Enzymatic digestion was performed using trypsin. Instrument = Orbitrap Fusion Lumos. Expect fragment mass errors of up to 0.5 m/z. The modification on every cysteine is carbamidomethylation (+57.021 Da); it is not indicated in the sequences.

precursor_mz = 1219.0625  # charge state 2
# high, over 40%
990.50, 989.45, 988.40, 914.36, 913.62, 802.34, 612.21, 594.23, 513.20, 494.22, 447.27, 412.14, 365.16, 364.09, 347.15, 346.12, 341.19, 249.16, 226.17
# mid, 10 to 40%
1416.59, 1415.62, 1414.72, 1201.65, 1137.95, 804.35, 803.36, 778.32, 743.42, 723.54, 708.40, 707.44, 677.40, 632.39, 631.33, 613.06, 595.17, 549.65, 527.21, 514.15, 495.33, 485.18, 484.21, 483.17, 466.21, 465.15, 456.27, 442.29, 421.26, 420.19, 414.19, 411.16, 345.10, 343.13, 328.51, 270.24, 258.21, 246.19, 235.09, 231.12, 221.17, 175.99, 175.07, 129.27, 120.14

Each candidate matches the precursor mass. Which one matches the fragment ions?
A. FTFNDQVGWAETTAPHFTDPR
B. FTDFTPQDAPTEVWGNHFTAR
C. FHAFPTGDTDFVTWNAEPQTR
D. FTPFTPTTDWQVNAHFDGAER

Pick B, FTDFTPQDAPTEVWGNHFTAR. Count the b and y ions that match: 2 for A, 14 for B, 2 for C and 4 for D.

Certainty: 99%
Peak identities: b3 = 364.09, y16^2 = 913.62, b5-H2O = 594.23, b3-H2O = 346.12, y7 = 802.34, y8 = 988.40, b2 = 249.16, b5 = 612.21, y4 = 494.22, y1 = 175.07, a2 = 221.17, y7 13C = 803.36, y5 = 631.33, b2-H2O = 231.12, y13^2 = 743.42, b5 13C = 613.06, a4 = 483.17, y12 = 1414.72, y2 = 246.19, b5-H2O 13C = 595.17, y5 13C = 632.39